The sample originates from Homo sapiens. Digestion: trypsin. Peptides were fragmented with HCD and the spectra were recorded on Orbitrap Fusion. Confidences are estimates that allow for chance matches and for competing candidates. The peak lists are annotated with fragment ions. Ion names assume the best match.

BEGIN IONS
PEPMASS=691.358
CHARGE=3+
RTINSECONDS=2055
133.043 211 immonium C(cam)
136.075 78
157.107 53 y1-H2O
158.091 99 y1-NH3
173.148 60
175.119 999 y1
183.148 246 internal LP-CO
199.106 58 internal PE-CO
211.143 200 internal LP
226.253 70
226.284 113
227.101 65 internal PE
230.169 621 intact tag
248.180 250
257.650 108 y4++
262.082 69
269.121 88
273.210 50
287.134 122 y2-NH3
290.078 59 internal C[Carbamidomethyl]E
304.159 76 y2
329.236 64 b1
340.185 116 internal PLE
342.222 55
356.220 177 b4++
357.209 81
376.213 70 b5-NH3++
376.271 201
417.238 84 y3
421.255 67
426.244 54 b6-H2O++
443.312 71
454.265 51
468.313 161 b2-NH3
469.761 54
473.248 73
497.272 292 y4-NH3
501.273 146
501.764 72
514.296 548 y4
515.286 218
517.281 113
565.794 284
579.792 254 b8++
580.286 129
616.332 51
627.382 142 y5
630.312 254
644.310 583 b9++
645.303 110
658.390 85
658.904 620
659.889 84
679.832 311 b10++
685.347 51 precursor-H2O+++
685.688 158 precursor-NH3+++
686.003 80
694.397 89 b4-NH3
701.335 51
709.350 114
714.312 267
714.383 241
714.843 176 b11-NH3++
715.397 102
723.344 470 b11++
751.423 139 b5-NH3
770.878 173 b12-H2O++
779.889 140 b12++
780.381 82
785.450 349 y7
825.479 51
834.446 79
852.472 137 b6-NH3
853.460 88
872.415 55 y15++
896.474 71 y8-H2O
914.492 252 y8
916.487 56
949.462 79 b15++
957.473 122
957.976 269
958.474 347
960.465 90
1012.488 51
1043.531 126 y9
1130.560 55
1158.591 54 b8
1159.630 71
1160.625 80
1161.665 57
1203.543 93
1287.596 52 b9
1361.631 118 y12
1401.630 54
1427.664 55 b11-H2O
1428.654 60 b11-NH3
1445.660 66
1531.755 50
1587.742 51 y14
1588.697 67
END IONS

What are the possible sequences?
{"[TMT6plex]-VRPEGTC[Carbamidomethyl]EEASLPLER": 0.99}

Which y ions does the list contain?
y1, y2, y3, y4, y5, y7, y8, y9, y12, y14 and y15.

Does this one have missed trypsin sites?
Zero missed sites.

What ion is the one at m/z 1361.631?
Peak m/z 1361.631 -> y12: the last 12 residues (GTCEEASLPLER), charge 1+.

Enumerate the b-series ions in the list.
b1, b4, b8, b9, b10, b11, b12 and b15.